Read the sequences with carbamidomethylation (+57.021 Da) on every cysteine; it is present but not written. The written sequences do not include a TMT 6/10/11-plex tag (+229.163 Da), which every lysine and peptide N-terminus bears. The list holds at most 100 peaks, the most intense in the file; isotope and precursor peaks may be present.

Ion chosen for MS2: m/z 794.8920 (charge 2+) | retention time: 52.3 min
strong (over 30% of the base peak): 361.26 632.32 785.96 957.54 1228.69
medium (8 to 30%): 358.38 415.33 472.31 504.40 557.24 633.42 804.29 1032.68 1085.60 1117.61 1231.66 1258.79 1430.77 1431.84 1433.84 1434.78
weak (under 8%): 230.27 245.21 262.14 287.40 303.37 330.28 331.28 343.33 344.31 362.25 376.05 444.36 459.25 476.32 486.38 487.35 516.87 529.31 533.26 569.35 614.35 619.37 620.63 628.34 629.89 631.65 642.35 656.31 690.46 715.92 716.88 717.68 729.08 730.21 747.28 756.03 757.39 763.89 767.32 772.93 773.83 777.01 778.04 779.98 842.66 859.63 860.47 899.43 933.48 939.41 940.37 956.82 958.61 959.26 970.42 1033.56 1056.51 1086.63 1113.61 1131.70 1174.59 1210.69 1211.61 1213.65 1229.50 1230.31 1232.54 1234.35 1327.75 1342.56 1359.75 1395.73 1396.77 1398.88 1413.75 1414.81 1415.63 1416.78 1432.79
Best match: QGGPSEGDVGDVSR (0.99)
Explained intensity: 69%
Backbone bonds with an ion: 11 of 13
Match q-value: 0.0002
Protein: WWE domain-containing protein (PAPYR_11311, A0ABQ8U887)
Organism: Paratrimastix pyriformis
Precursor neutral mass: 1587.769 Da
Fragment matches:
* 330.28 = a1
* 343.33 = y3-H2O
* 358.38 = b1
* 361.26 = y3
* 362.25 = y3+i
* 415.33 = b2
* 444.36 = a3
* 472.31 = b3
* 476.32 = y4
* 533.26 = y5
* 632.32 = y6
* 633.42 = y6+i
* 656.31 = b5
* 757.39 = a6
* 785.96 = precursor-H2O²⁺
* 804.29 = y8
* 933.48 = y9
* 939.41 = b8-H2O
* 957.54 = b8
* 958.61 = b8+i
* 1056.51 = b9
* 1085.60 = a10
* 1113.61 = b10
* 1117.61 = y11
* 1174.59 = y12
* 1213.65 = y13-H2O
* 1228.69 = b11
* 1229.50 = b11+i
* 1231.66 = y13
* 1232.54 = y13+i
* 1327.75 = b12
* 1396.77 = b13-H2O
* 1414.81 = b13
* 1415.63 = b13+i

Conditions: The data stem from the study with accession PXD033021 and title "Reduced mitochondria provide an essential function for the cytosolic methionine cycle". The sample was sourced from Paratrimastix pyriformis. Experimental condition: material: cells; tmt channels: differential centrifugation subcellular fractions (LOPIT). The peptides come from proteins digested with trypsin. Run on Orbitrap Fusion, fragmented with CID. Expect fragment mass errors of up to 0.5 m/z.